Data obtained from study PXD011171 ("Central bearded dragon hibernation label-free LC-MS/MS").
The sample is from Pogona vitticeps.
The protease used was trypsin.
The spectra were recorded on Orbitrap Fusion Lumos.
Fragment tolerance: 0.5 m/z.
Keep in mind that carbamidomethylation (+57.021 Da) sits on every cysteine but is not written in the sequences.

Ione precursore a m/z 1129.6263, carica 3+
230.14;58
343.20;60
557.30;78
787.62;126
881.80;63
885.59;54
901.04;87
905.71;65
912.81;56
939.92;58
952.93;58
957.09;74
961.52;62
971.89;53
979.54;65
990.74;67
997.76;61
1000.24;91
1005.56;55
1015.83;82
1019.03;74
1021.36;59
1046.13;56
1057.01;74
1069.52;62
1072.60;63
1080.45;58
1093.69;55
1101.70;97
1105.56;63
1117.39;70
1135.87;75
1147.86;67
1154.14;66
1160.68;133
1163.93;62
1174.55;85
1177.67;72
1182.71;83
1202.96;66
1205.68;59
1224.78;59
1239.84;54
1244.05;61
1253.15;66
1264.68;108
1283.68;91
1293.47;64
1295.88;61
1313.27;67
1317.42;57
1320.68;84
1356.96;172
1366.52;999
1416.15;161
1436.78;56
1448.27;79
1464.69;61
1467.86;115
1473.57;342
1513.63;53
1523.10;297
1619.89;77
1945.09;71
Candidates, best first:
1. TGAIVDVPVGEELLGRVVDALGNPIDGKGPITSK | highly likely
Theoretical neutral mass: 3385.8457 Da; Error: +3.4 ppm; Bond coverage: 9 of 33; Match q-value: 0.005; From protein: ATP synthase subunit alpha (ATP5F1A, A0ABM5FUJ3); Species: Pogona vitticeps; Order taken from the database: T1-A3, P8-G10, E11-D19, A20-L21, G22-D26, G27-K34
Matched peaks: b(3) = 230.14; b(4) = 343.20; b(6) = 557.30; y(8) = 787.62; y(9)-NH3 = 885.59; y(30)^3+ or y(10) = 1015.83; y(22)-H2O^2+ = 1101.70; b(24)-H2O^2+ = 1177.67; y(24)^2+ = 1239.84; y(13) = 1283.68; b(27)-H2O^2+ or b(27)-NH3^2+ = 1320.68; y(27)^2+ = 1366.52; y(28)^2+ = 1416.15; y(15) = 1467.86; y(29)^2+ = 1473.57; y(30)^2+ = 1523.10